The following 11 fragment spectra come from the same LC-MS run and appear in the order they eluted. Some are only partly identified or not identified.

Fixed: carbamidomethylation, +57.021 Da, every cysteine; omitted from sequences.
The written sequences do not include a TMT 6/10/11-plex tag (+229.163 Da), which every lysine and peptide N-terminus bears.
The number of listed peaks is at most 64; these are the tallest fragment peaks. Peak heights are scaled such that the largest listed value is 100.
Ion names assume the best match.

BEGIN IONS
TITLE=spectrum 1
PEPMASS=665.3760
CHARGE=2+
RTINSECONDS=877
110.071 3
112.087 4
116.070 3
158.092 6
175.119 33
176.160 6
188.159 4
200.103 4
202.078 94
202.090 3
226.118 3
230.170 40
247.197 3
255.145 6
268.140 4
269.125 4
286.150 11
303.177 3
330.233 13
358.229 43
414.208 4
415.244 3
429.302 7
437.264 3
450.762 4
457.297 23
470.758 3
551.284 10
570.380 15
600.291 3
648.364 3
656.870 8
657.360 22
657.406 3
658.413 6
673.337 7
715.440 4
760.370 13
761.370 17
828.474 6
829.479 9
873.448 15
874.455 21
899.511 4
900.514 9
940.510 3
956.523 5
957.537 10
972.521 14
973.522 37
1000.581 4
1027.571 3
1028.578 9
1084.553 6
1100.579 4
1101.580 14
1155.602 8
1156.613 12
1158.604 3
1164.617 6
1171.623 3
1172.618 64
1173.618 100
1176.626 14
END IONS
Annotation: 175.12 is y1, 303.18 is y2, 673.34 is y7, 760.37 is y8, 873.45 is y9, 972.52 is y10, 358.23 is b1, 457.30 is b2, 570.38 is b3, 657.41 is b4, 828.47 is b6, 899.51 is b7, 956.52 is b8, 1027.57 is b9, 158.09 is y1-NH3, 286.15 is y2-NH3, 414.21 is y4-NH3, 330.23 is a1, 429.30 is a2, 200.10 is int AGA, 112.09 is imm. R-NH3, 230.17 is cleaved tag
Candidates, best first:
1. QVLSGNAGAQR (confident, 99%)
Precursor neutral mass: 1328.737 Da

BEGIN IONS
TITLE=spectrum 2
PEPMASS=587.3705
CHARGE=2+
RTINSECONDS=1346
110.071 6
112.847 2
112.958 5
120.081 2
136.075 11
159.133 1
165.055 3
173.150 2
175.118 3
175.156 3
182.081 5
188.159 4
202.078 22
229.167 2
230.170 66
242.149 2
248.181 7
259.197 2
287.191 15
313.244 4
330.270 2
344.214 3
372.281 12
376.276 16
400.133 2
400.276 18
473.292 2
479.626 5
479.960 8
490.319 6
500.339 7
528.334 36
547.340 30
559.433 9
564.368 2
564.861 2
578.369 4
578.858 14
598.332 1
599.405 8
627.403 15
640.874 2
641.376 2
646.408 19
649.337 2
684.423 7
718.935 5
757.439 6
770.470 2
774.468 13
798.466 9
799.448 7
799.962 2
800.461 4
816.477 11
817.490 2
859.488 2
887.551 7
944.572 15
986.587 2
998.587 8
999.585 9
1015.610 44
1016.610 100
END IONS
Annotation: 376.28 is y1, 490.32 is y2, 547.34 is y3, 646.41 is y4, 774.47 is y5, 887.55 is y6, 287.19 is b1, 400.28 is b2, 528.33 is b3, 627.40 is b4, 684.42 is b5, 798.47 is b6, 473.29 is y2-NH3, 757.44 is y5-NH3, 259.20 is a1, 372.28 is a2, 500.34 is a3, 599.41 is a4, 770.47 is a6, 578.37 is parent-H2O++, 578.86 is parent-NH3++, 230.17 is cleaved tag
Candidates, best first:
1. GLQVGNK (confident, 99%)
Precursor neutral mass: 1172.726 Da

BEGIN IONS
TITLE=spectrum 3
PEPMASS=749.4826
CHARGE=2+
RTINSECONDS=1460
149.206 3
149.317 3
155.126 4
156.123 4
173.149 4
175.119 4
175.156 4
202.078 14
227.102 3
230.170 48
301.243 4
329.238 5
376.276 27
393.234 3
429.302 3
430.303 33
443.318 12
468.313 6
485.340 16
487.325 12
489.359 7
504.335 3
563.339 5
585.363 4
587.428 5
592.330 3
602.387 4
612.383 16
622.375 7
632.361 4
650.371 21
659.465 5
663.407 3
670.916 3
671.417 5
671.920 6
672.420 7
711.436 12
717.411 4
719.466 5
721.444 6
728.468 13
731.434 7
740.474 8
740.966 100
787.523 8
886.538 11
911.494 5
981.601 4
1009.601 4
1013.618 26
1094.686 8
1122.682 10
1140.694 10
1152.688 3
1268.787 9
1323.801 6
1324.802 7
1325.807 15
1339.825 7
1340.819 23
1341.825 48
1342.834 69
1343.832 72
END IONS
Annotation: 376.28 is y1, 489.36 is y2, 659.47 is y4, 787.52 is y5, 1013.62 is y7, 585.36 is y8++, 329.24 is b1, 485.34 is b2, 711.44 is b4, 1009.60 is b7, 1122.68 is b8, 1152.69 is y8-NH3, 468.31 is b2-NH3, 301.24 is a1, 981.60 is a7, 1094.69 is a8, 740.47 is parent-H2O++, 740.97 is parent-NH3++, 230.17 is cleaved tag
Candidates, best first:
1. VRPEQGLLK (confident, 98%)
Precursor neutral mass: 1496.951 Da

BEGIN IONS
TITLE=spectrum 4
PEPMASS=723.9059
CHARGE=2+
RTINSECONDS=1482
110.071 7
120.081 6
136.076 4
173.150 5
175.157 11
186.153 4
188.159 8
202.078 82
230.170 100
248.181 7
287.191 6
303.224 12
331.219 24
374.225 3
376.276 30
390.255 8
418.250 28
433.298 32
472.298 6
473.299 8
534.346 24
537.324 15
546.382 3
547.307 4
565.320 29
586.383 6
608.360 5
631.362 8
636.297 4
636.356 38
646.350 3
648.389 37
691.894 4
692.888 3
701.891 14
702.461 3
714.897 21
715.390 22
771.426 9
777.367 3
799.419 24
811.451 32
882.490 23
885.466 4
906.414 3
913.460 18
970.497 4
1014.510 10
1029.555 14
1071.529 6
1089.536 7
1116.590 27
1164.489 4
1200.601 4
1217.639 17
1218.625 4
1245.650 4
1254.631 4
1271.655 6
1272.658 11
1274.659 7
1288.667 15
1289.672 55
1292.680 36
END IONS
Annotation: 376.28 is y1, 433.30 is y2, 534.35 is y3, 648.39 is y4, 811.45 is y5, 882.49 is y6, 1029.56 is y7, 1116.59 is y8, 331.22 is b1, 418.25 is b2, 565.32 is b3, 636.36 is b4, 799.42 is b5, 913.46 is b6, 1014.51 is b7, 1071.53 is b8, 631.36 is y4-NH3, 547.31 is b3-H2O, 303.22 is a1, 390.26 is a2, 537.32 is a3, 608.36 is a4, 771.43 is a5, 885.47 is a6, 714.90 is parent-H2O++, 715.39 is parent-NH3++, 120.08 is imm. F, 136.08 is imm. Y, 230.17 is cleaved tag
Candidates, best first:
1. TSFAYNTGK (confident, 99%)
Precursor neutral mass: 1445.797 Da

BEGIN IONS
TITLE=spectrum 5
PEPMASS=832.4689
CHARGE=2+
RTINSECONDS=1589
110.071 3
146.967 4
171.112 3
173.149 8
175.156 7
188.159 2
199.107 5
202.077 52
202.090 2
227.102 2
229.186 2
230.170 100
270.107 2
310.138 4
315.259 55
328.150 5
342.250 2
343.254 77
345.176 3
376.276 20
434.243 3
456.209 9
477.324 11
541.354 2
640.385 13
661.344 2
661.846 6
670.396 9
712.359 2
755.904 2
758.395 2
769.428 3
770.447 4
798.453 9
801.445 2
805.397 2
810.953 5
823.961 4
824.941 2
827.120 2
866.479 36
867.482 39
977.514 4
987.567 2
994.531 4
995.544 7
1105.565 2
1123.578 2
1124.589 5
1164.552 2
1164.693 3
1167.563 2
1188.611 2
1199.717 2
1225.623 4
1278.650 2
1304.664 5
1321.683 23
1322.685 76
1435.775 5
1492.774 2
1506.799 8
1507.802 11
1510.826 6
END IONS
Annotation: 376.28 is y1, 477.32 is y2, 640.39 is y3, 769.43 is y4, 866.48 is y5, 994.53 is y6, 1123.58 is y7, 1321.68 is y9, 661.34 is y9++, 343.25 is b1, 541.35 is b3, 670.40 is b4, 798.45 is b5, 977.51 is y6-NH3, 1105.57 is y7-H2O, 1304.66 is y9-NH3, 315.26 is a1, 823.96 is parent-NH3++, 310.14 is int PTE-H2O, 328.15 is int PTE, 456.21 is int PTEQ, 230.17 is cleaved tag, 867.48 is y5 M+1
Candidates, best first:
1. IPTEQPEYTK (possible, 60%)
2. LPTEQPEYTK (unlikely, 35%)
Precursor neutral mass: 1662.923 Da

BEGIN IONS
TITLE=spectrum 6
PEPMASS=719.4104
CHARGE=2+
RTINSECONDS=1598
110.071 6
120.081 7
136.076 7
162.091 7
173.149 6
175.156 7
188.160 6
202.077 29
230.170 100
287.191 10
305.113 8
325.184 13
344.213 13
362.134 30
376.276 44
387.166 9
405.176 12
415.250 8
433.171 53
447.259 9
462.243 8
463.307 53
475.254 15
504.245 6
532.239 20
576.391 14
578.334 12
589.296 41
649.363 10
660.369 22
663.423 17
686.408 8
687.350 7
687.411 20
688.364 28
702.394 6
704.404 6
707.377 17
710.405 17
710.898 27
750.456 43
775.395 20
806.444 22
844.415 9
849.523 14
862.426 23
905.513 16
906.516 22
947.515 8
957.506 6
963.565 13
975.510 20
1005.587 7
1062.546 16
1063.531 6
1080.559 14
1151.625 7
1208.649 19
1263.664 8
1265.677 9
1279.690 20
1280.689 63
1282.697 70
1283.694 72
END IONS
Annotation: 376.28 is y1, 463.31 is y2, 576.39 is y3, 663.42 is y4, 750.46 is y5, 849.52 is y6, 963.57 is y7, 1151.63 is y9, 287.19 is b1, 344.21 is b2, 475.25 is b3, 589.30 is b4, 688.36 is b5, 775.40 is b6, 862.43 is b7, 975.51 is b8, 1062.55 is b9, 844.42 is b7-H2O, 957.51 is b8-H2O, 447.26 is a3, 660.37 is a5, 947.52 is a8, 710.41 is parent-H2O++, 710.90 is parent-NH3++, 230.17 is cleaved tag
Candidates, best first:
1. GGMNVSSLSK (confident, 99%)
Precursor neutral mass: 1436.806 Da

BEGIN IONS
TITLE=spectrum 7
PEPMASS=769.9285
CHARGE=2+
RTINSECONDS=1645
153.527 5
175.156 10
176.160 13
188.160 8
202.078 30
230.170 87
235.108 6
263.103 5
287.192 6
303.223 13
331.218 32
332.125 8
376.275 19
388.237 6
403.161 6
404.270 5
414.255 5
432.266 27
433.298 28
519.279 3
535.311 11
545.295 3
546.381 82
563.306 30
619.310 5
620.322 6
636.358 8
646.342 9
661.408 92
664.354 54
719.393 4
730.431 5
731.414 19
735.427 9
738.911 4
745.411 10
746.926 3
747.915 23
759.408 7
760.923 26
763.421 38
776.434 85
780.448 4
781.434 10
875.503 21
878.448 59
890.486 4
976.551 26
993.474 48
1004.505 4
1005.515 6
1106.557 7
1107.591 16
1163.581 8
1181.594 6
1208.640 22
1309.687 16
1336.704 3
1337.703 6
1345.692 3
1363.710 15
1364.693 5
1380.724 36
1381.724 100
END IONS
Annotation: 376.28 is y1, 433.30 is y2, 546.38 is y3, 661.41 is y4, 776.43 is y5, 763.42 is b5, 878.45 is b6, 993.47 is b7, 1106.56 is b8, 1163.58 is b9, 759.41 is y5-NH3, 745.41 is b5-H2O, 735.43 is a5, 760.92 is parent-H2O++, 230.17 is cleaved tag
Candidates, best first:
1. VVTSM[Oxidation]DDIGK (probable, 95%)
Precursor neutral mass: 1537.842 Da

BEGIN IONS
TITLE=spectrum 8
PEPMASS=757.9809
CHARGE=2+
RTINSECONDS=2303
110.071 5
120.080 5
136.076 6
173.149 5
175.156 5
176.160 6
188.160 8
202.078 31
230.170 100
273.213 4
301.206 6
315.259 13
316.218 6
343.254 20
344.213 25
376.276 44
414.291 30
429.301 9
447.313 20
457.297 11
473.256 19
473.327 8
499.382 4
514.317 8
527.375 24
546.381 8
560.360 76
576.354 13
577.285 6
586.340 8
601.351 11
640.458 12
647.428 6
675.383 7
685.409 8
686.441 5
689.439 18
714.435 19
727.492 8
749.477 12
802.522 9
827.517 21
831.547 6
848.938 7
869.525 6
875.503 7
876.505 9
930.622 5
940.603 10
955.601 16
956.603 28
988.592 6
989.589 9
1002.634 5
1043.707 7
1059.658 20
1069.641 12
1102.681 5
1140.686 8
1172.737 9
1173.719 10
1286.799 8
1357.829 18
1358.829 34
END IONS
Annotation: 376.28 is y1, 560.36 is y3, 675.38 is y4, 875.50 is y6, 988.59 is y7, 343.25 is b1, 414.29 is b2, 527.38 is b3, 640.46 is b4, 727.49 is b5, 955.60 is b7, 315.26 is a1, 499.38 is a3, 230.17 is cleaved tag
Candidates, best first:
1. IAIISIDPSK (confident, 99%)
Precursor neutral mass: 1513.947 Da
Looks chimeric with: AGDIVALTGIK/2 at m/z 758.48, with 473.26 is b3, 546.38 is y3, 586.34 is b4, 647.43 is y4, 685.41 is b5, 831.55 is y6, 869.53 is b7, 930.62 is y7, 1043.71 is y8, 1140.69 is b10

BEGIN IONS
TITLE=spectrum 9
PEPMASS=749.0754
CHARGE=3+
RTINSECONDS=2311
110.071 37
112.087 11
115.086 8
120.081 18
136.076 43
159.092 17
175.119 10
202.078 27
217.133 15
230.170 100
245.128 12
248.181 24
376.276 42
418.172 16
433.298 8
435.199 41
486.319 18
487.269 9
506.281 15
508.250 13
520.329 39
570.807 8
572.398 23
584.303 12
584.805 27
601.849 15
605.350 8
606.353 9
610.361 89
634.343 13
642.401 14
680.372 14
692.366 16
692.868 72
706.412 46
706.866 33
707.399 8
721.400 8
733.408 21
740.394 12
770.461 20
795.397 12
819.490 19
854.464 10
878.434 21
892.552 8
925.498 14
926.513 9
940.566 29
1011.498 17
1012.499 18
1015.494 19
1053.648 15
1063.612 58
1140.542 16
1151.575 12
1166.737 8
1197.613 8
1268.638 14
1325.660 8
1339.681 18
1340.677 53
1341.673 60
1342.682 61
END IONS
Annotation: 175.12 is y1, 680.37 is y6, 795.40 is y7, 642.40 is b4, 770.46 is b5, 940.57 is b7, 1053.65 is b8, 1166.74 is b9, 878.43 is y8-CH4SO, 1015.49 is y9-CH4SO, 110.07 is imm. H, 112.09 is imm. R-NH3, 136.08 is imm. Y, 230.17 is cleaved tag
Candidates, best first:
1. IIADQLGLIHM[Oxidation]DTGALYR (likely, 80%)
2. AGEFIYDRPFLWGSK isolated at M+1 (unlikely, 10%)
Precursor neutral mass: 2244.204 Da

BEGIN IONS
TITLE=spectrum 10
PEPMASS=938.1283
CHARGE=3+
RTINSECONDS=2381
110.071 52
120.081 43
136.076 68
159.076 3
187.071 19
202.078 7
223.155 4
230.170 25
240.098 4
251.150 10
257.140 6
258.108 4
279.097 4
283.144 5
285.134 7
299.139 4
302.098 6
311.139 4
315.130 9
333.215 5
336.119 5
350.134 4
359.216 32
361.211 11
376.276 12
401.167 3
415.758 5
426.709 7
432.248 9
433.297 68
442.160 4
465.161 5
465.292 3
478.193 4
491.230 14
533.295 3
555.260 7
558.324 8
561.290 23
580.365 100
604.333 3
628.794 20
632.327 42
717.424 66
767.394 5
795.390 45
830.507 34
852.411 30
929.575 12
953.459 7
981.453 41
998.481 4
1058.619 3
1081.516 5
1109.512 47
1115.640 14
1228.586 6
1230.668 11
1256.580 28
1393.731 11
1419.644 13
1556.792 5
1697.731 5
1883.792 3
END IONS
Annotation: 376.28 is y1, 433.30 is y2, 580.37 is y3, 717.42 is y4, 359.22 is y4++, 830.51 is y5, 415.76 is y5++, 929.58 is y6, 465.29 is y6++, 1058.62 is y7, 1115.64 is y8, 558.32 is y8++, 1230.67 is y9, 1393.73 is y10, 1556.79 is y11, 361.21 is b1, 432.25 is b2, 561.29 is b3, 632.33 is b4, 795.39 is b5, 852.41 is b6, 981.45 is b7, 1109.51 is b8, 1256.58 is b9, 1419.64 is b10, 1697.73 is b12, 1883.79 is b14, 333.22 is a1, 533.30 is a3, 604.33 is a4, 767.39 is a5, 953.46 is a7, 1081.52 is a8, 1228.59 is a9, 159.08 is int GE-CO, 187.07 is int GE, 223.16 is int LH-CO, 240.10 is int EQ-H2O, 251.15 is int LH, 257.14 is int HF-CO, 258.11 is int EQ, 279.10 is int YD, 283.14 is int FY-CO, 285.13 is int HF, 302.10 is int DGE, 311.14 is int FY, 315.13 is int GEQ, 336.12 is int YDG, 350.13 is int YGE, 401.17 is int DGEV, 442.16 is int YYD, 465.16 is int YDGE, 478.19 is int YGEQ, 110.07 is imm. H, 120.08 is imm. F, 136.08 is imm. Y, 230.17 is cleaved tag
Candidates, best first:
1. MAEAYGEQFYYDGEVLHFGK (confident, 99%)
Precursor neutral mass: 2811.363 Da

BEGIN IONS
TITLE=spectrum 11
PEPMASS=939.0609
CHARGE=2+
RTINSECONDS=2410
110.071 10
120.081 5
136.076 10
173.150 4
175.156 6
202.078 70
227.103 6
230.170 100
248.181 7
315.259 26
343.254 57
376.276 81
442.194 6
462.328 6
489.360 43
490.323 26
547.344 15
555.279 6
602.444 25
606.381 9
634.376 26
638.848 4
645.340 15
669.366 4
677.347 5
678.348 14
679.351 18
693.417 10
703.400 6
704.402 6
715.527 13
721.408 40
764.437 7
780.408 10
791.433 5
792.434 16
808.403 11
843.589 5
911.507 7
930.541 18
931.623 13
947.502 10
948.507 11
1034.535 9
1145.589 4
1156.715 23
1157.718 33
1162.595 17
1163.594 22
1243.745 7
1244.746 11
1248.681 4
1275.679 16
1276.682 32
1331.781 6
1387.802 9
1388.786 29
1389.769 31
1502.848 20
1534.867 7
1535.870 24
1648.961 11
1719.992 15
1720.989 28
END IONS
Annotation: 376.28 is y1, 489.36 is y2, 602.44 is y3, 715.53 is y4, 843.59 is y5, 1156.72 is y8, 1243.75 is y9, 1387.80 is y11, 1534.87 is y12, 343.25 is b1, 490.32 is b2, 547.34 is b3, 634.38 is b4, 721.41 is b5, 947.50 is b7, 1034.54 is b8, 1162.60 is b9, 1275.68 is b10, 703.40 is b5-H2O, 315.26 is a1, 462.33 is a2, 606.38 is a4, 693.42 is a5, 930.54 is parent-NH3++, 227.10 is int PE, 442.19 is int PESQ, 555.28 is int PESQL, 120.08 is imm. F, 230.17 is cleaved tag, 948.51 is b7 M+1, 1163.59 is b9 M+1, 1244.75 is y9 M+1
Candidates, best first:
1. LFGSSPESQLIIK (confident, 99%)
Precursor neutral mass: 1876.107 Da

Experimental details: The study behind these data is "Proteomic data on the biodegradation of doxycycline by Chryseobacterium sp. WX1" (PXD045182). The specimen is from Chryseobacterium sp. P567. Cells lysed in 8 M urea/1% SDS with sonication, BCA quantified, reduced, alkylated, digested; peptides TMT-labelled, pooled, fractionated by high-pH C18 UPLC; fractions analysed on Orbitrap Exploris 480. Conditions of this sample: strain: WX1; material: cells; time: 24 h; medium: doxycycline degradation medium. enzyme=trypsin. Acquisition details: instrument Orbitrap Exploris 480, fragmentation HCD.